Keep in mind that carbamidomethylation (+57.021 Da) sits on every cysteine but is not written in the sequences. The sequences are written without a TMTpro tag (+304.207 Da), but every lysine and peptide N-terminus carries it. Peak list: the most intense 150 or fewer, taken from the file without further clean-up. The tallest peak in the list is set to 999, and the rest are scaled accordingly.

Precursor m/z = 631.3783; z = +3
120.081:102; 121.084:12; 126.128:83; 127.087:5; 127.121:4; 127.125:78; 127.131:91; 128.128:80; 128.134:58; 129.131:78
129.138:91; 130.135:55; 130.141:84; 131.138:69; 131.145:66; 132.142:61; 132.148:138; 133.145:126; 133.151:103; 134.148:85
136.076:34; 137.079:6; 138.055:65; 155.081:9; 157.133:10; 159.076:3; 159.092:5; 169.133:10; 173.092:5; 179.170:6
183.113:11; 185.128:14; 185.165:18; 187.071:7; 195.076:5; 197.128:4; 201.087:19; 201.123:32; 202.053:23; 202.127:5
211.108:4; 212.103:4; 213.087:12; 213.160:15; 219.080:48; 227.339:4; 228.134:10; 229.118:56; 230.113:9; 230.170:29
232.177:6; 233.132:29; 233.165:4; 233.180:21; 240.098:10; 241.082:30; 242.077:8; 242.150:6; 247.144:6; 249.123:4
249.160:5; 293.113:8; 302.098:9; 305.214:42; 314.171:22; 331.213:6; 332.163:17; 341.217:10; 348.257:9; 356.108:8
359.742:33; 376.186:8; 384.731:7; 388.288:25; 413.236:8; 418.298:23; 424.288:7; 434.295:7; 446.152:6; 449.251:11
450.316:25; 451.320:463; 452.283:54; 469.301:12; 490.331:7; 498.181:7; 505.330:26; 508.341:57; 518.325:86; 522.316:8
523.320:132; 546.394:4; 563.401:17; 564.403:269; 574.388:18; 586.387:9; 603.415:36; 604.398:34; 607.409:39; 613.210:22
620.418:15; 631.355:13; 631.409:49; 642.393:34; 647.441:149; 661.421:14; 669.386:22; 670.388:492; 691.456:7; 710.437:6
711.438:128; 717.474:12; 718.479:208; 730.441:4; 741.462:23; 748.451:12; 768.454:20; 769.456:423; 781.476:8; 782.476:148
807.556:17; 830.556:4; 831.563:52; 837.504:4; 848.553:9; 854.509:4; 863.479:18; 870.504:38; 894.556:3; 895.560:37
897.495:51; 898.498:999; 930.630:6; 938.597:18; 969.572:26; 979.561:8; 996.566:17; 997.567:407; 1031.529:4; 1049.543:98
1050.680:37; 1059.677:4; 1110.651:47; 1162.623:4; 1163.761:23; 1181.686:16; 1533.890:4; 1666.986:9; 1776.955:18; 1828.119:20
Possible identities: {"FAFVEVIAM[+15.9949]IK": 0.99}
Modifications: oxidation on M9; Chemical formula: C78[13C]14H148N14[15N]4O21S; Theoretical neutral mass: 1891.1138 Da; Error: -0.4 ppm; Explained intensity: 79%; Organism: Rattus norvegicus; Order not shown by the fragments: none
Peak identities:
898.498: b5
670.388: b3
451.320: y1
769.456: b4
997.567: b6
564.403: y2
718.479: y4-CH4SO
647.441: y3-CH4SO
782.476: y4
132.148: reporter ion
523.320: b2
711.438: y3
133.145: reporter ion
133.151: reporter ion
120.081: imm F
127.131: reporter ion
129.138: reporter ion
134.148: reporter ion
130.141: reporter ion
126.128: reporter ion
128.128: reporter ion
127.125: reporter ion
129.131: reporter ion
131.138: reporter ion
131.145: reporter ion
132.142: reporter ion
128.134: reporter ion
229.118: internal VE
130.135: reporter ion
452.283: b1
831.563: y5-CH4SO
219.080: internal AM[+15.9949]
1110.651: b7
305.214: intact tag
870.504: a5
895.560: y5
642.393: a3
201.123: internal VE-CO
969.572: a6
741.462: a4
185.165: internal VI-CO
332.163: internal IAM[+15.9949]
1181.686: b8
213.160: internal VI
185.128: internal IA
121.084: imm F iso1
157.133: internal IA-CO
376.186: internal FVE
413.236: internal EVIA
979.561: b6-H2O
424.288: a1
434.295: y1-NH3
930.630: y6-CH4SO
247.144: internal FV
202.127: internal VE-CO iso1
211.108: internal VE-H2O
1059.677: y7-CH4SO
127.121: reporter ion
546.394: y2-H2O

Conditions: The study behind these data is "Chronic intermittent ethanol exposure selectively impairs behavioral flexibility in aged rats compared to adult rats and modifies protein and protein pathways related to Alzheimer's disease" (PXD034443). The sample was prepared from Rattus norvegicus. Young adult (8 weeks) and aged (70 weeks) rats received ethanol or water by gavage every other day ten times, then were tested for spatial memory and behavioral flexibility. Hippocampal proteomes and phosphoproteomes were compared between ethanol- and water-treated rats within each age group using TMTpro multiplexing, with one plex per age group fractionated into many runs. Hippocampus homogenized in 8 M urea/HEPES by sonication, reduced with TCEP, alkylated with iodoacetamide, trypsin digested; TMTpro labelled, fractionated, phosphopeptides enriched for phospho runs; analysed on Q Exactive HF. Conditions of this sample: material: hippocampus; time: young adult (8 weeks old at start); tmt mix: ethanol gavage and water gavage rats; fraction: 24. enzyme=trypsin. MS used: Q Exactive HF.